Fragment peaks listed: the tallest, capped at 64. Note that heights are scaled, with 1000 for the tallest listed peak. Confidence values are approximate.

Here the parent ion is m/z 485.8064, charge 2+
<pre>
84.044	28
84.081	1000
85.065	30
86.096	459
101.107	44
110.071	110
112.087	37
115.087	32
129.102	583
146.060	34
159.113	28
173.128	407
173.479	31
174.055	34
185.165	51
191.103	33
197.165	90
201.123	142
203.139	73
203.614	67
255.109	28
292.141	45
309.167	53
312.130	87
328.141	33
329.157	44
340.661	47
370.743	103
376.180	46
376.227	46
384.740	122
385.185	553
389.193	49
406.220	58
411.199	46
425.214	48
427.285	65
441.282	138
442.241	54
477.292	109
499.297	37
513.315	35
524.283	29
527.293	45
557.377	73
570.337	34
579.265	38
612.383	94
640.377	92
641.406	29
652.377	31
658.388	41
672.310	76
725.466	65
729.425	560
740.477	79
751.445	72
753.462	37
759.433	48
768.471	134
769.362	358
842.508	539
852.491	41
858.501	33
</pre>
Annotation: 203.139 y2, 557.377 y5, 729.425 y7, 842.508 y8, 570.337 b5, 768.471 b7, 384.740 b7 2+, 441.282 b8 2+, 652.377 b6-NH3, 751.445 b7-NH3, 376.227 b7-NH3 2+, 101.107 a1, 740.477 a7, 477.292 precursor-NH3 2+, 329.157 int(GDR), 442.241 int(LGDR), 84.081 imm(K-NH3), 86.096 imm(L/I), 112.087 imm(R-NH3)
Rank 1: KLGDRVVIA
Posterior probability: 0.99
Elemental formula: C43H79N13O12
Error: +1.2 ppm
Share of listed intensity explained: 47%
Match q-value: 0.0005
From protein: CAP-Gly domain-containing linker protein 4 (CLIP4, Q8N3C7)
Location: 284-292
Protein's organism: Homo sapiens
Neutral mass: 969.598 Da
Stretches of unproven order: G3-D4

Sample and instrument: The sample was obtained from Homo sapiens. Conditions of this sample: run type: fraction series; strain: SK-N-MC expressing HLA-A*02:01; material: cells; health: Ewing sarcoma; treatment: interferon gamma; dose: 100 IU/mL; time: 24 h; extract: HLA class I peptides (bb7.2 immunoprecipitation); fraction: 6. A protease was not used on the sample before the peptides were measured. How were the spectra acquired? On Orbitrap Fusion, using HCD.